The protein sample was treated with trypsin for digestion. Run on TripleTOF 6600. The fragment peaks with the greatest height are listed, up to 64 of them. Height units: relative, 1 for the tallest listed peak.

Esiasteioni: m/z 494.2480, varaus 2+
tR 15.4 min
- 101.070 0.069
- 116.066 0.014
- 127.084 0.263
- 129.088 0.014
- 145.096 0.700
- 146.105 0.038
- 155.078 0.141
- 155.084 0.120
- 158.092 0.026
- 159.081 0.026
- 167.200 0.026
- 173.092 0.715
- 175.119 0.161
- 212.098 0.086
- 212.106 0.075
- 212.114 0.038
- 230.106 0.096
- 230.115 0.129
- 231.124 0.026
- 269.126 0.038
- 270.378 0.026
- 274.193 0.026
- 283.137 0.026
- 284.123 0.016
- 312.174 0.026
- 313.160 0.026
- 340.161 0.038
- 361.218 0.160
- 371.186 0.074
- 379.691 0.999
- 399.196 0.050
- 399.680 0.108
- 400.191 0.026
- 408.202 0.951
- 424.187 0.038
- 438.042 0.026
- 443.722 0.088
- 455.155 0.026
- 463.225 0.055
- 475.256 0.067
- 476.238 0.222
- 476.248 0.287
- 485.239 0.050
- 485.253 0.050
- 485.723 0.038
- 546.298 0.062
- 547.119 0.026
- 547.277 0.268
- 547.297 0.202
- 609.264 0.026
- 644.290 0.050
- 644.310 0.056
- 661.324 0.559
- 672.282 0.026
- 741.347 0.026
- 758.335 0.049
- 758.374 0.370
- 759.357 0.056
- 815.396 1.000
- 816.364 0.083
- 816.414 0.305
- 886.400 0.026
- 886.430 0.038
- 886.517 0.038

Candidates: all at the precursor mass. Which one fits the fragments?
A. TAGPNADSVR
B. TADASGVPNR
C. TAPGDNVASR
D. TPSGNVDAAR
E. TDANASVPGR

Answer A: TAGPNADSVR. Count of matched b and y ions: 13 for A, 6 for B, 8 for C, 3 for D and 3 for E.

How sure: 99%
Peaks accounted for:
127.084 → GP-CO internal
145.096 → a2
155.078 → GP internal
155.084 → b2-H2O
158.092 → y1-NH3
173.092 → b2
175.119 → y1
212.106 → b3-H2O
230.115 → b3
269.126 → GPN internal
283.137 → PNA internal
340.161 → AGPN internal
361.218 → y3
371.186 → y7-NH3²⁺
379.691 → y7²⁺
399.196 → y8-H2O²⁺
408.202 → y8²⁺
424.187 → b5-NH3
443.722 → y9²⁺
476.248 → y4
485.239 → precursor-H2O²⁺
485.723 → precursor-NH3²⁺
547.277 → y5
609.264 → b7-H2O
644.290 → y6-NH3
661.324 → y6
741.347 → y7-NH3
758.374 → y7
815.396 → y8
886.430 → y9